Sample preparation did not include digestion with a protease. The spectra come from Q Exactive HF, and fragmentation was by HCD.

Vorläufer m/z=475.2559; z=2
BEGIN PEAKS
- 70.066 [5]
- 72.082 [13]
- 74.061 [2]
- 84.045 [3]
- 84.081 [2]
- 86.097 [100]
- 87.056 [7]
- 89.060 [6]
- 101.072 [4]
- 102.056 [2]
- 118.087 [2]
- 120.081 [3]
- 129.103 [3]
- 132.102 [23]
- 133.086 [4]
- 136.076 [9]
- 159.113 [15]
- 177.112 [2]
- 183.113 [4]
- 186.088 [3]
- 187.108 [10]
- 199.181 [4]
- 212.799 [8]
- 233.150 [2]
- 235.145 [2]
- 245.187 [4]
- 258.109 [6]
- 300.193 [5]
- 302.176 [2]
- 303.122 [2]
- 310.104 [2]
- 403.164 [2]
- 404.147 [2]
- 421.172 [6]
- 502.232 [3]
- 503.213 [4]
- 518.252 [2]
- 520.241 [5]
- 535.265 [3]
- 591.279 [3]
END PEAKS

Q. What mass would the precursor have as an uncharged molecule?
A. Multiplying (m/z − 1.00728) by 2 gives a neutral mass of 948.497 Da.

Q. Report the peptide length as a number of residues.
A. Its length is 8 residues.

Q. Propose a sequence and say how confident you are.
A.
* QEYVANLL | firm

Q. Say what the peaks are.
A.
* 132.102 = y1
* 245.187 = y2
* 258.109 = b2
* 421.172 = b3
* 520.241 = b4
* 591.279 = b5
* 403.164 = b3-H2O
* 404.147 = b3-NH3
* 502.232 = b4-H2O
* 503.213 = b4-NH3
* 101.072 = a1
* 186.088 = int(AN)
* 72.082 = immonium V
* 84.045 = immonium E-H2O
* 86.097 = immonium L/I
* 87.056 = immonium N
* 102.056 = immonium E
* 136.076 = immonium Y